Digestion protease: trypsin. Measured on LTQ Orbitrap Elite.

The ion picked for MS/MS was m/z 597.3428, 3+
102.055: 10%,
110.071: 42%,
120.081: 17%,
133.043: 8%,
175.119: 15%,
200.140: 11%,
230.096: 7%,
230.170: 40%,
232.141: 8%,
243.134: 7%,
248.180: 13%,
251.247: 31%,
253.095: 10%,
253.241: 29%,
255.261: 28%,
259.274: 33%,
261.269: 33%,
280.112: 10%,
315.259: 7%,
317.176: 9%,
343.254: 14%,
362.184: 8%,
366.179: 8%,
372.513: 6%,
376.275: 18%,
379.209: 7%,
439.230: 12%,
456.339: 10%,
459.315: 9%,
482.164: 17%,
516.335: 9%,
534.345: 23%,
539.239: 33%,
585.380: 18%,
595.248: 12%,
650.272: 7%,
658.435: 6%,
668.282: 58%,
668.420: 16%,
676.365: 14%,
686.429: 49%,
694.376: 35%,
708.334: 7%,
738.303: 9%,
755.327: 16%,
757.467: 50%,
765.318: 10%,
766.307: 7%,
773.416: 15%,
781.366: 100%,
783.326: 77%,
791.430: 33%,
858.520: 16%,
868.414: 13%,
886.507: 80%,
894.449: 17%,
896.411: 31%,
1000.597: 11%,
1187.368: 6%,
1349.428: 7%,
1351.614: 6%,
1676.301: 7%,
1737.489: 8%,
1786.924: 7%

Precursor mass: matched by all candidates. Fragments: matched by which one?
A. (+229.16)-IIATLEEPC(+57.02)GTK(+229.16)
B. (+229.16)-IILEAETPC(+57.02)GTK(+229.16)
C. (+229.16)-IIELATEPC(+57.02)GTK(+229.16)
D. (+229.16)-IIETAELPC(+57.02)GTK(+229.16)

Candidate D. Matched b and y ions: 6 for A, 6 for B, 7 for C and 10 for D.

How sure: 99%
Fragment ions: 102.055 (Imm-E) | 133.043 (Imm-C(cam)) | 230.170 (whole tag) | 315.259 (a1) | 343.254 (b1) | 376.275 (y1) | 456.339 (b2) | 459.315 (y2-H2O) | 516.335 (y3-H2O) | 534.345 (y3) | 585.380 (b3) | 658.435 (a4) | 668.420 (b4-H2O) | 676.365 (y4-H2O) | 686.429 (b4) | 694.376 (y4) | 757.467 (b5) | 773.416 (y5-H2O) | 791.430 (y5) | 858.520 (a6) | 886.507 (b6)